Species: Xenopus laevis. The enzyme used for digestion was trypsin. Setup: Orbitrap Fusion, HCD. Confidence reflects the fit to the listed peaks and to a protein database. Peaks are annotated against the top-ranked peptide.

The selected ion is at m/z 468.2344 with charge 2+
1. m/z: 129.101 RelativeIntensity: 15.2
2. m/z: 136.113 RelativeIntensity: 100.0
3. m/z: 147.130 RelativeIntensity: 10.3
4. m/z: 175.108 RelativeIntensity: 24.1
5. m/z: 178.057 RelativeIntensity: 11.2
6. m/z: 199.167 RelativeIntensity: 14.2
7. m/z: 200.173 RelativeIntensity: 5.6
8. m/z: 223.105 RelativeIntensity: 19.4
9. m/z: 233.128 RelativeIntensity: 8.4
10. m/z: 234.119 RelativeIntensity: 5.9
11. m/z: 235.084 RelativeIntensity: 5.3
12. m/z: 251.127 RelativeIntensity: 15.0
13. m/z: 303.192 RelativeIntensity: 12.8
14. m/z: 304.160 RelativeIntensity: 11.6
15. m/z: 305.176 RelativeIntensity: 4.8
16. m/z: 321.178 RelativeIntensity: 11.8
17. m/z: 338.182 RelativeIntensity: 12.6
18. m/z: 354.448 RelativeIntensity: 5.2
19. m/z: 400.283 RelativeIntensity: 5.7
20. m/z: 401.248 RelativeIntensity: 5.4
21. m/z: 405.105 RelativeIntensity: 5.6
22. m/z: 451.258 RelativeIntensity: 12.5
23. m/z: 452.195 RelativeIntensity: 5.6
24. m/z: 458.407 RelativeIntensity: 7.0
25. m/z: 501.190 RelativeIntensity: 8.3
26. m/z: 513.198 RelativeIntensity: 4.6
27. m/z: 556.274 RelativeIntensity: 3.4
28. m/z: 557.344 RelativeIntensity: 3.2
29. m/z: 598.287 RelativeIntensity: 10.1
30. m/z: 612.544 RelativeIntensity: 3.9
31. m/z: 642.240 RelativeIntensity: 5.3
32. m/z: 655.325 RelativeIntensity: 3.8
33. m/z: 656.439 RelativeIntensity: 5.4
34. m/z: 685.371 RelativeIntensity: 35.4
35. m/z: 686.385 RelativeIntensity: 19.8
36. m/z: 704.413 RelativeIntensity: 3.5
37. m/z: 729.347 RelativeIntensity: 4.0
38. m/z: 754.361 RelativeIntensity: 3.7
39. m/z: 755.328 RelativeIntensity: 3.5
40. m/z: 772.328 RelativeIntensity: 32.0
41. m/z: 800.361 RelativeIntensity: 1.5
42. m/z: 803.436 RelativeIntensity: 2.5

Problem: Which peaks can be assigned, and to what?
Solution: 338.18 -> y2, 451.26 -> y3, 685.37 -> y5, 598.29 -> b5, 754.36 -> y6-H2O, 223.11 -> a2, 686.39 -> y5 iso1

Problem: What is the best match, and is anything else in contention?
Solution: YSSFIYR - 99%

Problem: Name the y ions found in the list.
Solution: y2, y3 and y5.

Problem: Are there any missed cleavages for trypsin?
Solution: There are none.

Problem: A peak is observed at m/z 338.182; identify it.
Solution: The ion y2 gives the peak at m/z 338.182; it corresponds to the last 2 residues (YR), charge 1+.